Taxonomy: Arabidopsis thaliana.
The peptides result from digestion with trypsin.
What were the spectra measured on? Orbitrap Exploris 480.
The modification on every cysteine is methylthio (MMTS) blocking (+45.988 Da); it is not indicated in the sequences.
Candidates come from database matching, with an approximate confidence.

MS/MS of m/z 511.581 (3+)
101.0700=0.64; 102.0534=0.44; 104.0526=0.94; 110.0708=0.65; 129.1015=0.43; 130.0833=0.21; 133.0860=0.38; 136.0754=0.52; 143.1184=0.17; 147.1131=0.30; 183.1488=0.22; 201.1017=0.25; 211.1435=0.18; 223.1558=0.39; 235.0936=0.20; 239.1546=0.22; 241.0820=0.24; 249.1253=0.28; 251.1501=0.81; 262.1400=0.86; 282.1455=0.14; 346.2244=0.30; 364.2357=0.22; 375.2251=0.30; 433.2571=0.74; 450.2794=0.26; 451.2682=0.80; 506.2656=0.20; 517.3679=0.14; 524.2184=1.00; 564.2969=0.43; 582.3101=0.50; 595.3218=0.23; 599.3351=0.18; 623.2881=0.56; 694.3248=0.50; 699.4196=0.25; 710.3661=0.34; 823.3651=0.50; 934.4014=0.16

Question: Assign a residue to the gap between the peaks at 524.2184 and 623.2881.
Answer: The gap amounts to 99.0697; the matching residue is valine (V) at residue mass 99.0684.

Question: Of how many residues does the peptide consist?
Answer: 13 residues long.

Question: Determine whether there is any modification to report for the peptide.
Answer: Modifications to report: none.

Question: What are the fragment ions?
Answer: {"147.11": "y1 +K", "262.14": "y2 +D", "375.23": "y3 +I", "524.22": "y4 +C", "623.29": "y5 +V", "694.32": "y6 +A", "823.37": "y7 +E", "251.15": "b2 +HL", "364.24": "b3 +L", "451.27": "b4 +S", "582.31": "b5 +M", "710.37": "b6 +Q", "129.10": "y1-H2O", "934.40": "y8-NH3", "346.22": "b3-H2O", "433.26": "b4-H2O", "564.30": "b5-H2O", "223.16": "a2", "101.07": "immonium Q", "104.05": "immonium M", "110.07": "immonium H"}

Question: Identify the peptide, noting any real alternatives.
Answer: HLLSMQEAVCIDK, probability 0.99

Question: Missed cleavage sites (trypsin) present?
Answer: No, none.